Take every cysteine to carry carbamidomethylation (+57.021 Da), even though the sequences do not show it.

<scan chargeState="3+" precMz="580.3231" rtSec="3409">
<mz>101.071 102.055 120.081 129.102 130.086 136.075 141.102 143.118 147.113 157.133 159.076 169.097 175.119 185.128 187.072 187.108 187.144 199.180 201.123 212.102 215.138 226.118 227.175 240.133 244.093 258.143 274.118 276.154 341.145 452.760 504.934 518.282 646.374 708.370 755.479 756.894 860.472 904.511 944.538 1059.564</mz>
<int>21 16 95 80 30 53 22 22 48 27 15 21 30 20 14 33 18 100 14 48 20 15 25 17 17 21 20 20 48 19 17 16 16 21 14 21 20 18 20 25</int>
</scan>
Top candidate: LLPNEIDGLQKLEEK
Reliability: very high
Modifications: none | Calculated monoisotopic mass: 1737.9513 Da | Mass error: -2.2 ppm | Bonds covered: 8 of 14 | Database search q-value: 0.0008 | Observed mass: 1737.947 Da | Stretches of unproven order: N4-I6, G8-Q10, L12-E13
Matched peaks: a2 (199.180) | y1-H2O (129.102) | y1 (147.113) | int. PNE (341.145) | y1-NH3 (130.086) | b2 (227.175) | y9 (1059.564) | imm Q (101.071) | y12²⁺ (708.370) | y2-H2O (258.143) | y13²⁺ (756.894) | y8 (944.538) | y2 (276.154) | y13³⁺ (504.934) | y5 (646.374) | y4 (518.282) | imm E (102.055)

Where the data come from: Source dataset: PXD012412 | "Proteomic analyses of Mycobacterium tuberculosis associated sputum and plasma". Species in the dataset: Mycobacterium tuberculosis and Homo sapiens. Conditions of this sample: extract: FASP tryptic digest. The sample was digested using trypsin. Spectra were acquired by HCD fragmentation; the instrument was Q Exactive.